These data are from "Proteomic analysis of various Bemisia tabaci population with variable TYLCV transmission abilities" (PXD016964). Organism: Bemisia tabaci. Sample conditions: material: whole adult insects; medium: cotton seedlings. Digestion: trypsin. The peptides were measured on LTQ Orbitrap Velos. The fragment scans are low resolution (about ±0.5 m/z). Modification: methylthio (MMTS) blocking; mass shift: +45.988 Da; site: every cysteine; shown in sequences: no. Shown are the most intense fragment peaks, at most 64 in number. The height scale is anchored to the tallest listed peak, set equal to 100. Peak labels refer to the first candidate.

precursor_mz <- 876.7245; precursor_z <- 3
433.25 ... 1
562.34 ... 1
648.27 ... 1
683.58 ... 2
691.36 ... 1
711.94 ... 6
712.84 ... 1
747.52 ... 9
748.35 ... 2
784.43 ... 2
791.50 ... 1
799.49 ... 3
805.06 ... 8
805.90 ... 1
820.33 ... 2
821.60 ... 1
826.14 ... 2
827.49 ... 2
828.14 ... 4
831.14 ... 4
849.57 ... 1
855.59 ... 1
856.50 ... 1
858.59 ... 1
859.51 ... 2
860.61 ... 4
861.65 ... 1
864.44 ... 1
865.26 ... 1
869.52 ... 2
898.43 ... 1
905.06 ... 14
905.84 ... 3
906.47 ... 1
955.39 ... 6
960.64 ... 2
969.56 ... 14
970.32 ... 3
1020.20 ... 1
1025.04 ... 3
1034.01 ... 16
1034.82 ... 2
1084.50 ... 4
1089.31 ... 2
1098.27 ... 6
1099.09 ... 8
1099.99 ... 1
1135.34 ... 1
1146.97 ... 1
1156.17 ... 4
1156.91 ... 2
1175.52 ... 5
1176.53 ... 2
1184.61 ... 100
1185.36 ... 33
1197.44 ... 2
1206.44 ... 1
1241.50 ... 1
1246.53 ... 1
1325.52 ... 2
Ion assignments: {"711.94": "y12 2+", "747.52": "y13 2+ +A", "805.06": "y14 2+ +D", "869.52": "y15 2+ +E", "905.06": "y16 2+ +A", "969.56": "y17 2+ +E", "1034.01": "y18 2+ +E", "1156.17": "y20 2+ +DE", "1184.61": "y21 2+ +G", "860.61": "y15-H2O 2+", "1025.04": "y18-H2O 2+", "1175.52": "y21-H2O 2+"}
What it could be:
- FIGDEEEAEDAGAMQEDLREAFR, probability 99%
Precursor error: +2.7 ppm | Share of listed intensity explained: 59% | Bonds covered: 9 of 22 | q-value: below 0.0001 | Source protein: EF-hand domain-containing protein (BEMITA_LOCUS9116, A0A9P0F5C8) | Location: 76-98 | Organism: Bemisia tabaci | Order taken from the database: F1-I2, D4-E5, G12-R23